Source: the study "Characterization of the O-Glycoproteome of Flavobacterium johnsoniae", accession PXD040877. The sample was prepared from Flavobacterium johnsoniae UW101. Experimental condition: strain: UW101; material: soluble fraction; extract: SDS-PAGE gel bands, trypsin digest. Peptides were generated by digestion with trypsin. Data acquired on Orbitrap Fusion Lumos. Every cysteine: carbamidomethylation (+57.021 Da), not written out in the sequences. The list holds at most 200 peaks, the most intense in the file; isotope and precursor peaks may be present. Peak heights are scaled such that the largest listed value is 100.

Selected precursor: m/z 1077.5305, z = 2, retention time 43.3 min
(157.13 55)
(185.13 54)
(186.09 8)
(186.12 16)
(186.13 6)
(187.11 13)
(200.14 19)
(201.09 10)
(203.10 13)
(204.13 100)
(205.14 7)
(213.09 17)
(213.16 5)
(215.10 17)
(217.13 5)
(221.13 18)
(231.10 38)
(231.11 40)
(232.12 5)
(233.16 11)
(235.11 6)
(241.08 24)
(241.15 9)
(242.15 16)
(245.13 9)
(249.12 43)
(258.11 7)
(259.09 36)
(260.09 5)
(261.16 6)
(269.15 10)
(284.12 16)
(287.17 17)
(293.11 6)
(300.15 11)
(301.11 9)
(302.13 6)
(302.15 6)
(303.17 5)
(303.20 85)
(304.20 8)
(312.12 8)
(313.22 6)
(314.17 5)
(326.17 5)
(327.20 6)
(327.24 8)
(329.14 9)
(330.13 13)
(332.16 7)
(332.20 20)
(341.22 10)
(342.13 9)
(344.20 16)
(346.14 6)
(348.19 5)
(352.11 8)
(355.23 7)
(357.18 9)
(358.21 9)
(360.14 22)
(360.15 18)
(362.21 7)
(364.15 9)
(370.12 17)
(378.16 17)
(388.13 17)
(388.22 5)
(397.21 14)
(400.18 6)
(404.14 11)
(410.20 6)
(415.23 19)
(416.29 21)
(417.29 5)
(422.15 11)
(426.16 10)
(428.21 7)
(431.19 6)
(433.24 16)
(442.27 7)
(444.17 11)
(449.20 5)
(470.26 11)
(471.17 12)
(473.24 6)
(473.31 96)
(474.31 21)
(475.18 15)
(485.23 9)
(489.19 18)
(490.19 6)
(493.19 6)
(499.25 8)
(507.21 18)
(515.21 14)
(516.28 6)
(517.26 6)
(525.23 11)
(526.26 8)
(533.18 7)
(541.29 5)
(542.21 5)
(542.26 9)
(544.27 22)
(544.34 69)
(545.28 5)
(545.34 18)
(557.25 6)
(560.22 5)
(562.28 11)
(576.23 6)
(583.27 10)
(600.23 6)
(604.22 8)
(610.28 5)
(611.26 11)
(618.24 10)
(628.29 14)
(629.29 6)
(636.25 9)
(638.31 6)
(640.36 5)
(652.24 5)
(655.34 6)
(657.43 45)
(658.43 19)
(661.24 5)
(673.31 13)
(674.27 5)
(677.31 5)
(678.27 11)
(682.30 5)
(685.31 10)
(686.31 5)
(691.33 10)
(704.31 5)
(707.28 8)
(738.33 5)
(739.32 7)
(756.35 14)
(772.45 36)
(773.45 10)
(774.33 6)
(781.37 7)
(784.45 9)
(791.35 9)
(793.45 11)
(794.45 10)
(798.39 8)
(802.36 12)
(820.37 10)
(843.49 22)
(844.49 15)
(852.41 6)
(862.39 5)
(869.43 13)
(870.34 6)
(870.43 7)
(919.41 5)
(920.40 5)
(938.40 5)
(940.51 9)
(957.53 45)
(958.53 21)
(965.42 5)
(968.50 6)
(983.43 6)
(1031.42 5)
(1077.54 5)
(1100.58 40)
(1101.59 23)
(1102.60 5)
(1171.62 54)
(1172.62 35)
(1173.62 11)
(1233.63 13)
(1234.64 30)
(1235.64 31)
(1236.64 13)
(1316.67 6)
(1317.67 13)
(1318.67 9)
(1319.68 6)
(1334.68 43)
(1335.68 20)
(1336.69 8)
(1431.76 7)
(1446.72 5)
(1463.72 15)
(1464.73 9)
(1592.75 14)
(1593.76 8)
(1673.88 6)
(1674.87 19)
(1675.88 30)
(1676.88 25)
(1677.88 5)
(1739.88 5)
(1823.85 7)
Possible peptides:
1. ALFTEEEYAE[Methyl]NADLAGLVGK (prob. 90%)
Chemical formula: C96H148N22O34
Share of listed intensity explained: 66%
Species: Flavobacterium johnsoniae
Matched peaks:
204.13,y2
473.31,y5
303.20,y3
544.34,y6
157.13,a2
185.13,b2
1171.62,y12
657.43,y7
957.53,y10
249.12,int FT
1334.68,y13
1100.58,y11
231.11,int FT-18
231.10,int TE
259.09,int EE
772.45,y8
1172.62,y12 iso1
241.08,int EE-18
1101.59,y11 iso1
843.49,y9
360.14,int TEE
544.27,b5-18
416.29,y4
958.53,y10 iso1
474.31,y5 iso1
1335.68,y13 iso1
332.20,b3
658.43,y7 iso1
415.23,b4-18
360.15,int FTE-18
221.13,int FT-28
507.21,int FTEE
545.34,y6 iso1
378.16,int FTE
215.10,int AE[Methyl]
388.13,int EEE
213.09,int TE-18
370.12,int EEE-18
242.15,int LAG
344.20,int LFT-18
186.12,y2-18
433.24,b4
844.49,y9 iso1
1463.72,y14
673.31,b6-18
187.11,y2-17
203.10,int TE-28
1317.67,y13-17
802.36,b7-18
300.15,int ADL
1173.62,y12 iso2
422.15,int EEY
444.17,int E[Methyl]NAD
562.28,b5
404.14,int EEY-18
233.16,int LF-28
691.33,b6
341.22,int AGLV
820.37,b7
773.45,y8 iso1
301.11,int NAD
1318.67,y13-17 iso1
364.15,int EYA
342.13,int TEE-18
329.14,int AE[Methyl]N
1464.73,y14 iso1
940.51,y10-17
357.18,int DLAG
186.09,int NA
1336.69,y13 iso2
304.20,y3 iso1
205.14,y2 iso1
258.11,int E[Methyl]N
362.21,int LFT
355.23,int LAGL
1319.68,y13-17 iso2
852.41,y16-18(2+)
346.14,int EYA-18
261.16,int LF
493.19,int EEYA
235.11,int YA
186.13,b2 iso1
293.11,int EY
400.18,int AE[Methyl]NA
327.20,int GLVG
983.43,b8
1316.67,y13-18
213.16,int LV
260.09,int EE iso1
545.28,b5-18 iso1
232.12,int FT-18 iso1
965.42,b8-18
417.29,y4 iso1